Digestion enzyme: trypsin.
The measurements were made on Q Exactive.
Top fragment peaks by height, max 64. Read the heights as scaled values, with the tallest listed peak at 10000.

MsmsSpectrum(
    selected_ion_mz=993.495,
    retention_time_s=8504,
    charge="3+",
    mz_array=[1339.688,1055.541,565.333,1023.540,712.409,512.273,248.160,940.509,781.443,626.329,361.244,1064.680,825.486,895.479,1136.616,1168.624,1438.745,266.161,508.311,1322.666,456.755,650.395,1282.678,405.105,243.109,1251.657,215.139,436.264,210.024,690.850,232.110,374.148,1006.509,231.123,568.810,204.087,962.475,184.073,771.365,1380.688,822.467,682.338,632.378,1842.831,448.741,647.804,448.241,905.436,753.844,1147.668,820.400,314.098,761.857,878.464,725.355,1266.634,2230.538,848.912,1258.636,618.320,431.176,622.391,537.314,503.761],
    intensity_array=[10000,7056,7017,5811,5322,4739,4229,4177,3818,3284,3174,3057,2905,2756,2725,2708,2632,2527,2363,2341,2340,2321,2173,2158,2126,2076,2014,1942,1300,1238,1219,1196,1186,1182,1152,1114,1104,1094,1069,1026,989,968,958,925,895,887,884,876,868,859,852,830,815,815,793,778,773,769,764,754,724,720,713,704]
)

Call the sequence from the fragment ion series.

The precursor at m/z 993.495 with charge 3+ has a neutral mass of 2977.463 Da.

y ions in order from the C-terminus, measured from water plus a proton (19.018):
y2 248.160: +229.142 = a gap (could be K + T, in either order)
y3 361.244: +113.084 = L/I
y4 508.311: +147.067 = F
y5 565.333: +57.022 = G
y6 712.409: +147.076 = F
y7 825.486: +113.077 = L/I
y8 940.509: +115.023 = D
y9 1055.541: +115.032 = D
y10 1168.624: +113.083 = L/I
y11 1282.678: +114.054 = N
y12 1339.688: +57.010 = G
y13 1438.745: +99.057 = V
Spacing between the final y ion and MH+: 1539.73 = a gap, left open

b ions, from the N-terminus, starting at a proton (1.007):
b2 266.161: +265.154 = a gap (could be H + K, in either order)
b4 436.264: +170.103 = a gap (could be A + V, or G + L/I, in either order)
b5 537.314: +101.050 = T
b6 650.395: +113.081 = L/I
b7 781.443: +131.048 = M
b8 895.479: +114.036 = N
b9 1023.540: +128.061 = Q
b10 1136.616: +113.076 = L/I
b11 1251.657: +115.041 = D
b12 1380.688: +129.031 = E

Between the cleavages of b 1380.688 and y 1438.745, by the precursor mass: 160.04 = C(+57.02)

Combined: <gap 265.154><gap 170.103>TLMNQLDEC[+57.0215]VGNLDDLFGFL<gap 229.142>. These steps give only the mass of each gap. L is written for L/I.

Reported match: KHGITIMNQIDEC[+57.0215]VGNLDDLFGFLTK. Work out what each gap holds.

The gap of 265.154 is KH, calculated 265.154.
The gap of 170.103 is GI, calculated 170.106.
The gap of 229.142 is TK, calculated 229.143.
Whole peptide: calculated 2977.468 Da, measured 2977.463.

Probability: 99%
Ion assignments:
y12 1339.688
y9 1055.541
y5 565.333
b9 1023.540
y6 712.409
b9^2+ 512.273
y2 248.160
y8 940.509
b7 781.443
b11^2+ 626.329
y3 361.244
y7 825.486
b8 895.479
b10 1136.616
y10 1168.624
y13 1438.745
b2 266.161
y4 508.311
y12-17 1322.666
b6 650.395
y11 1282.678
DEC[+57.0215] internal 405.105
NQ internal 243.109
b11 1251.657
IT internal 215.139
b4 436.264
b12^2+ 690.850
MNQ internal 374.148
b9-17 1006.509
b10^2+ 568.810
b17^2+ 962.475
b12 1380.688
b12-17^2+ 682.338
b8^2+ M+1 448.741
b8^2+ 448.241
b14^2+ 820.400
b13-18^2+ 761.857
b8-17 878.464
b15^2+ 848.912
b5 537.314
b9-17^2+ 503.761